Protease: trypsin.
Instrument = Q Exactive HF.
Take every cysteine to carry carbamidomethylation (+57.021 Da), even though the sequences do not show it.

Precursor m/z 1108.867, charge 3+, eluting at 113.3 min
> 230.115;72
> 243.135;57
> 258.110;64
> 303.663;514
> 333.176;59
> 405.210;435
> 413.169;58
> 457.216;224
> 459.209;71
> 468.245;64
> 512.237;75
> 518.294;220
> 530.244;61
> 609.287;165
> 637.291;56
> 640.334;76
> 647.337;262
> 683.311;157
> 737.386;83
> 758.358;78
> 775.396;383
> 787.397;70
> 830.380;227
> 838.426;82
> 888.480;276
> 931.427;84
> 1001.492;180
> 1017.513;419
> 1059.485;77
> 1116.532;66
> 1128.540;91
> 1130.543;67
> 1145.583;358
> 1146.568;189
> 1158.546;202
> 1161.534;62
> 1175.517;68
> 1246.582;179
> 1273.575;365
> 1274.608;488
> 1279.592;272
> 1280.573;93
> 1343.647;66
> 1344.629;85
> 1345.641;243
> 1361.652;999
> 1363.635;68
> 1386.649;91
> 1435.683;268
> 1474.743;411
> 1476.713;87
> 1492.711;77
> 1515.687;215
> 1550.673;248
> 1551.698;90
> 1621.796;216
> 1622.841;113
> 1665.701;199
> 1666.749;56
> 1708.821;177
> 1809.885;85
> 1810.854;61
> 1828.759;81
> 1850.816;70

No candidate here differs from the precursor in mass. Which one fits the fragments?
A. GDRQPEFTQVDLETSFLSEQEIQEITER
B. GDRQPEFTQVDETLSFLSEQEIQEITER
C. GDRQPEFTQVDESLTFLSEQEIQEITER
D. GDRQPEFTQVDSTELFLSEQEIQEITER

A, namely GDRQPEFTQVDLETSFLSEQEIQEITER. Number of matched b and y ions: 25 for A, 21 for B, 20 for C and 20 for D.

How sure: very high, 99%
Interpreted peaks: int TQ 230.115, int LE 243.135, int EQ 258.110, y3 405.210, b4 457.216, int DLET 459.209, y4 518.294, b9²⁺ 530.244, b11²⁺ 637.291, y5 647.337, b6 683.311, b13²⁺ 758.358, y6 775.396, b7 830.380, y7 888.480, b8 931.427, y8 1017.513, b9 1059.485, y9-NH3 1128.540, y9 1145.583, b10 1158.546, b11 1273.575, y10 1274.608, y11-H2O 1343.647, y11-NH3 1344.629, y11 1361.652, b12 1386.649, y12 1474.743, b13 1515.687, y13 1621.796, y14 1708.821, y15 1809.885